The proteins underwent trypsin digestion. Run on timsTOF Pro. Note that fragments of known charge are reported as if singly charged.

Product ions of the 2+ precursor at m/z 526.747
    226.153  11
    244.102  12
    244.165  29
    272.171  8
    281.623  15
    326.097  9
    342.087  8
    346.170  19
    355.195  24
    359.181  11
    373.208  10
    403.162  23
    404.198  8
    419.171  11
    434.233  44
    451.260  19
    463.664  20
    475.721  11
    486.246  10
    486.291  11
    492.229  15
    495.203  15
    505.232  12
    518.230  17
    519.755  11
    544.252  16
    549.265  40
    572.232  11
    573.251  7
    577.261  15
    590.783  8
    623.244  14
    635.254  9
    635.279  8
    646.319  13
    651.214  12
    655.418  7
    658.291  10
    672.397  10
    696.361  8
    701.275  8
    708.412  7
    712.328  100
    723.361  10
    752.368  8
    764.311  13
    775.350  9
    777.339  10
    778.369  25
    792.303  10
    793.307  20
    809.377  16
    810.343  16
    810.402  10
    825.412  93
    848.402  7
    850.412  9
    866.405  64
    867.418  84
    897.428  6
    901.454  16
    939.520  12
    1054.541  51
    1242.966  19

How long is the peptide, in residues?
It contains 8 residues.

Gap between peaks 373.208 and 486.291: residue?
The residue mass of leucine or isoleucine (L/I) is 113.084, which matches the gap of 113.083.

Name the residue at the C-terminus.
Lysine, symbol K.

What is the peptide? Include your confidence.
WGYC[+57.0215]LEPK (99%)

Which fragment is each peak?
- 866.405: y7
- 244.165: y2
- 355.195: y3-H2O
- 518.230: prec-NH3++
- 809.377: y6
- 646.319: y5
- 226.153: y2-H2O
- 486.291: y4
- 373.208: y3
- 848.402: y7-H2O

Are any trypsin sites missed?
There are none.

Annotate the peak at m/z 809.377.
Ion: y6. m/z: 809.377. Corresponds to the last 6 residues (YCLEPK), charge 1+.

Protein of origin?
Coagulation factor XII (F12, P00748), residues 85 to 92.